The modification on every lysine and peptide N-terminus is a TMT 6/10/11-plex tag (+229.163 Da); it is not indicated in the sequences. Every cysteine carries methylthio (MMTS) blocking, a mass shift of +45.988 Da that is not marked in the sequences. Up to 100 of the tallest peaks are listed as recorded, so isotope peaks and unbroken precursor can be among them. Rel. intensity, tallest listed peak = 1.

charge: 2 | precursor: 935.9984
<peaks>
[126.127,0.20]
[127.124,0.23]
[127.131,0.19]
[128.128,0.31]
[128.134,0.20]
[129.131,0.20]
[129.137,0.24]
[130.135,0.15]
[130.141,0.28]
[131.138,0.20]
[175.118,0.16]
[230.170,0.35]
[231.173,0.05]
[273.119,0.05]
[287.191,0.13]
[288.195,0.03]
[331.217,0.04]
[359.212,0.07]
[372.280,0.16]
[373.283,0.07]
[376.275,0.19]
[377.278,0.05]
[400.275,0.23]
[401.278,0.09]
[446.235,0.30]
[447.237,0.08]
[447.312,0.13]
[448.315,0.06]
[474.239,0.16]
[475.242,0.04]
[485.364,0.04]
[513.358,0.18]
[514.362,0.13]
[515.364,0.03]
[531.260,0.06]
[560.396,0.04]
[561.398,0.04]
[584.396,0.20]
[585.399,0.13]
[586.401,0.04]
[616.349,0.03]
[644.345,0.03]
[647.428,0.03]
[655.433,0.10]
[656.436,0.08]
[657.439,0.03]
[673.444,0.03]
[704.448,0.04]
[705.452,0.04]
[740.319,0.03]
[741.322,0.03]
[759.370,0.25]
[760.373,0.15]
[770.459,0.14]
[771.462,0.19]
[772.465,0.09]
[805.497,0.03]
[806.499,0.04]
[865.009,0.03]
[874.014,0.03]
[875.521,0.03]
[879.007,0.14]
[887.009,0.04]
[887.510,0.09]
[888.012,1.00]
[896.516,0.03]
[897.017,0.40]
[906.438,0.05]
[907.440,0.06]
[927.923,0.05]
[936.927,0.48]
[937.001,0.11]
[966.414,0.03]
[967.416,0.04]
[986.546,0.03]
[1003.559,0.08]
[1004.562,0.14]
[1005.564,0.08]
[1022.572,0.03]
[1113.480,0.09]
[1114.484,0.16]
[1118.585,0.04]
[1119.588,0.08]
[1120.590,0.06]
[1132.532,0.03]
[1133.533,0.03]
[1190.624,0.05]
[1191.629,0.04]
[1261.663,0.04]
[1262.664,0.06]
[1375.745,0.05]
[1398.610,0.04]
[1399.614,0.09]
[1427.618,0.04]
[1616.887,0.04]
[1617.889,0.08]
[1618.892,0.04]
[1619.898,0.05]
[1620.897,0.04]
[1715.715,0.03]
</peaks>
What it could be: {"GILAADES(+79.97)TGSIAK": "95%"}
Mods: phosphorylation on S8
Calculated monoisotopic mass: 1869.9855 Da
Explained intensity: 47%
Backbone bonds with an ion: 12 of 13
Interpreted peaks: 126.127 tag reporter; 127.124 tag reporter; 127.131 tag reporter; 128.128 tag reporter; 128.134 tag reporter; 129.131 tag reporter; 129.137 tag reporter; 130.135 tag reporter; 130.141 tag reporter; 131.138 tag reporter; 230.170 tag ion; 231.173 tag ion+i; 287.191 b1; 288.195 b1+i; 372.280 a2; 373.283 a2+i; 376.275 y1; 377.278 y1+i; 400.275 b2; 401.278 b2+i; 447.312 y2; 448.315 y2+i; 485.364 a3; 513.358 b3; 514.362 b3+i; 515.364 b3+2i; 560.396 y3; 584.396 b4; 585.399 b4+i; 586.401 b4+2i; 647.428 y4; 655.433 b5; 656.436 b5+i; 657.439 b5+2i; 704.448 y5; 770.459 b6; 805.497 y6; 887.009 precursor-H3PO4^2; 1003.559 y8-H3PO4; 1118.585 y9-H3PO4

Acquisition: Sample source (organism): Mus musculus. Experimental condition: strain: C57BL/6J; material: quadriceps muscle; extract: TiO2 phosphopeptide enrichment (acetyl-lysine flow-through); sex: female; mixed groups: young, aged, aged + Corylin, pooled reference. The protein sample was treated with trypsin for digestion. These spectra were measured on Orbitrap Fusion Lumos.